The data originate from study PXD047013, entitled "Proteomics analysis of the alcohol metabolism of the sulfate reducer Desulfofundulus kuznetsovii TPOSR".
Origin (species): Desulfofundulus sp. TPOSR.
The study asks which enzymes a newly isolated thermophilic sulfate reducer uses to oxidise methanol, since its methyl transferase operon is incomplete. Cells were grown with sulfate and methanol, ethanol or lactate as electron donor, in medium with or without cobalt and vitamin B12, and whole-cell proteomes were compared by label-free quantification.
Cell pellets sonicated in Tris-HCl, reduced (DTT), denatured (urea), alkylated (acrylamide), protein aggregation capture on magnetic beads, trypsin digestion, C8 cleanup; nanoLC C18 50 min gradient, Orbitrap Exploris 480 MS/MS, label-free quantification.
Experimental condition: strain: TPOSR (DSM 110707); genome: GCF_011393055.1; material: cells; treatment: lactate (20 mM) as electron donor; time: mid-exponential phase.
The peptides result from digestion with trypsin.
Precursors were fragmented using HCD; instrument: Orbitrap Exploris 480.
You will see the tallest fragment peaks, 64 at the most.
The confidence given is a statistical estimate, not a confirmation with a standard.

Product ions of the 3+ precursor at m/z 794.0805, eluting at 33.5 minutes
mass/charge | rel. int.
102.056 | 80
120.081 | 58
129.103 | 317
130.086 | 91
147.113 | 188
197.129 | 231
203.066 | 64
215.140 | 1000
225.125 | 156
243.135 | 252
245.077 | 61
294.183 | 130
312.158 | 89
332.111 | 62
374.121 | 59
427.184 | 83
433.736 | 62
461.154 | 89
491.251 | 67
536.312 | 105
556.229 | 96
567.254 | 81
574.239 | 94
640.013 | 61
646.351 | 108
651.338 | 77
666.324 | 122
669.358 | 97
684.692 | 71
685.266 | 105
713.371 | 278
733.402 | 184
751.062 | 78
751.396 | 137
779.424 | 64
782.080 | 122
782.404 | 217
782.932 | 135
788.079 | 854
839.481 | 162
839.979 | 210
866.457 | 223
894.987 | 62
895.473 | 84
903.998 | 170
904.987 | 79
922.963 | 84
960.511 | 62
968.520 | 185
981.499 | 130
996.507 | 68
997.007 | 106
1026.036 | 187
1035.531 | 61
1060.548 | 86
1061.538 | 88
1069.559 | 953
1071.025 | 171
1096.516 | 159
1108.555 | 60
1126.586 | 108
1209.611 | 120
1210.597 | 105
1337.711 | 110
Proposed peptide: ELSDEELVKKLDDSKDELFK
Estimated confidence: very high
Calculated mass: 2379.2057 Da
Mass error: +5.9 ppm
Matched intensity: 82%
Bond coverage: 18 of 19
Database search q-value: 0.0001
Source protein: Large ribosomal subunit protein uL29 (rpmC, A0A1M6G8I7)
What each peak is:
  215.140 a2
  1069.559 y18++
  788.079 precursor-H2O+++
  129.103 y1-H2O
  713.371 y18+++
  243.135 b2
  866.457 y7
  839.979 y14++ M+1
  147.113 y1
  1026.036 y17++
  968.520 y16++
  733.402 y12++
  903.998 y15++
  839.481 y14++
  1096.516 y9
  225.125 b2-H2O
  751.396 y19+++ M+1
  782.932 y13++
  294.183 y2
  981.499 y8
  1209.611 y10
  1337.711 y11
  685.266 b6-H2O
  536.312 y4
  669.358 y11++
  556.229 b5-H2O
  574.239 b5
  130.086 y1-NH3
  461.154 internal SDEE
  312.158 b3-H2O
  1060.548 y18-H2O++
  895.473 y15-NH3++
  922.963 b16++
  427.184 b4-H2O
  102.056 a1
  751.062 y19+++
  651.338 y5
  491.251 y8++
  779.424 y6
  203.066 internal SD
  433.736 y7++
  332.111 internal SDE
  894.987 y15-H2O++
  245.077 internal DE
  1035.531 b18-NH3++
  1108.555 b19-H2O++
  374.121 internal DEE
  120.081 imm(F)